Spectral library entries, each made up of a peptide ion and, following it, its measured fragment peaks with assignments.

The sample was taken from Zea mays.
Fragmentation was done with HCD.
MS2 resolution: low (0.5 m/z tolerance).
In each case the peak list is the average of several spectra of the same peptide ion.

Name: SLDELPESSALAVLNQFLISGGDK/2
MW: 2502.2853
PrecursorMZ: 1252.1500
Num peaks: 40
173.1 287 a2
199.2 232
201.2 357 b2
227.2 291
245.1 578
298.3 195 b3-H2O
312.2 201
314.2 395
316.2 411 b3
358.2 411 y4-H2O
376.3 249 y4
427.3 454 b4-H2O
445.3 503 b4
463.3 999 y5
472.3 226
513.3 208
530.4 269 a5
540.4 219 b5-H2O
557.4 218
558.4 283 b5
576.4 482 y6
585.4 230
656.5 270
689.5 344 y7
836.6 294 y8
965.5 194
1078.6 451 y10
1079.7 261 y10 iso1
1191.7 755 y11
1192.8 528 y11 iso1
1290.8 463 y12
1291.8 293 y12 iso1
1324.8 310
1325.9 276
1361.8 627 y13
1362.8 403 y13 iso1
1474.9 350 y14
1476.0 218 y14 iso1
1945.9 344
1946.9 315
Assignment confidence: 99%

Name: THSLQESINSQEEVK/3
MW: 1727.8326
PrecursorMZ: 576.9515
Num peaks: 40
129.4 243
130.2 161
136.0 942
147.1 252 y1
173.2 149
186.2 145
207.2 999
235.1 432
239.2 292 b2
241.1 109
244.2 356
246.2 130 y2
326.2 203 b3
357.3 215 y3-H2O
383.4 124 b7-H2O²⁺
405.2 115
421.3 185 b4-H2O
439.3 175 b4
456.3 147
472.4 118
474.2 116 y8²⁺
504.4 145 y4
567.4 276 b5
615.4 107 y5-NH3
692.4 107
696.4 223 b6
719.5 340 y6
761.4 239
765.5 518 b7-H2O
766.5 159 b7-H2O iso1
783.5 256 b7
815.5 124 y7-H2O
816.5 307 y7-NH3
833.5 840 y7
834.4 230 y7 iso1
848.5 608
855.5 260
919.5 850
946.6 118 y8
968.6 153
Assignment confidence: 99%

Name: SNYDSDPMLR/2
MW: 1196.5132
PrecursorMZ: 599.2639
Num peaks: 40
129.4 117
136.0 194 imm Y
147.1 58
157.1 142 y1-H2O
167.1 58
171.1 61
175.2 268 y1
185.1 181 b2-NH3
202.1 294 b2
203.1 129
212.2 113
226.2 75
242.2 97
258.2 84
310.2 75
320.2 126
418.5 83
473.6 63
497.4 352
498.4 96
499.4 73
509.1 168
516.4 999 y4
517.4 169 y4 iso1
536.4 106
537.4 116
610.5 83
631.5 59 y5
718.5 258 y6
736.5 70
737.5 82
738.5 65
833.5 308 y7
834.5 74 y7 iso1
835.6 359
836.6 199
837.5 81
996.5 210 y8
997.5 77 y8 iso1
1092.7 84
Assignment confidence: 99%

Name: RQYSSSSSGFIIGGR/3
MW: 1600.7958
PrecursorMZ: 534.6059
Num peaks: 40
129.4 219
136.1 196 imm Y
158.1 137 y1-NH3
159.1 129
175.1 330 y1
199.2 135
215.2 184 y2-NH3
227.2 127
272.2 142 y3-NH3
289.2 561 y3
402.3 999 y4
403.3 154 y4 iso1
469.0 233
486.3 111
515.4 653 y5
516.4 207 y5 iso1
597.3 122
599.5 227
604.4 113 b5-H2O
622.4 164 b5
662.5 250 y6
691.4 131 b6-H2O
709.5 192 b6
710.5 224
719.5 308 y7
727.5 297
768.5 158
776.5 123
778.4 134 b7-H2O
796.4 130 b7
806.5 171 y8
826.6 224
839.5 118
856.5 104
912.5 117
940.5 557 b9
941.4 162 b9 iso1
1059.5 186
1087.6 398 b10
1088.6 105 b10 iso1
Assignment confidence: 99%